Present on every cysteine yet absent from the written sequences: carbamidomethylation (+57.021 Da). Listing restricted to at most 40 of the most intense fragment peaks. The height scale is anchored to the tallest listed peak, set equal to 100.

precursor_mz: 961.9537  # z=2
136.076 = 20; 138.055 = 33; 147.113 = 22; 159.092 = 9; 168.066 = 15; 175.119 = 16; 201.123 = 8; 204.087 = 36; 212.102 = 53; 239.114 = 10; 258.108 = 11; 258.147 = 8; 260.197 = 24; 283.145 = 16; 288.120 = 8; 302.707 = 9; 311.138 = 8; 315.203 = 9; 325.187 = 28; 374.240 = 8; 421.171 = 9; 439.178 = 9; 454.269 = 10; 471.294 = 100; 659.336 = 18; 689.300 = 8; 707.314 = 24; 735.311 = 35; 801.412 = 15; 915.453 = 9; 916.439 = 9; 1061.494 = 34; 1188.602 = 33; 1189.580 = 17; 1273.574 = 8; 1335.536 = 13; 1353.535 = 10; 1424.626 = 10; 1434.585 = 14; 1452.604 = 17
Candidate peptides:
1. FYGETHPTSDMSVPNLK | strong, 90%
Modifications: none
Monoisotopic mass: 1921.8880 Da
Matched intensity: 62%
Bonds covered: 7 of 16
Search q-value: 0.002
Peaks accounted for:
136.076 = 20 <immonium Y>; 138.055 = 33 <?>; 147.113 = 22 <y1>; 159.092 = 9 <?>; 168.066 = 15 <?>; 175.119 = 16 <?>; 201.123 = 8 <?>; 204.087 = 36 <?>; 212.102 = 53 <int PN>; 239.114 = 10 <int TH>; 258.108 = 11 <?>; 258.147 = 8 <?>; 260.197 = 24 <y2>; 283.145 = 16 <a2>; 288.120 = 8 <int GET>; 302.707 = 9 <?>; 311.138 = 8 <b2>; 315.203 = 9 <?>; 325.187 = 28 <int PNL>; 374.240 = 8 <y3>; 421.171 = 9 <?>; 439.178 = 9 <?>; 454.269 = 10 <y4-NH3>; 471.294 = 100 <y4>; 659.336 = 18 <?>; 689.300 = 8 <?>; 707.314 = 24 <a6>; 735.311 = 35 <b6>; 801.412 = 15 <?>; 915.453 = 9 <?>; 916.439 = 9 <?>; 1061.494 = 34 <?>; 1188.602 = 33 <y11>; 1189.580 = 17 <?>; 1273.574 = 8 <?>; 1335.536 = 13 <b12-H2O>; 1353.535 = 10 <b12>; 1424.626 = 10 <a13>; 1434.585 = 14 <b13-H2O>; 1452.604 = 17 <b13>

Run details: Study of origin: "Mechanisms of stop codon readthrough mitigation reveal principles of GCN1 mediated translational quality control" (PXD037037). The study's record names Caenorhabditis elegans and Homo sapiens. Proteins were cut into peptides with trypsin. Data were collected with HCD fragmentation on Q Exactive HF.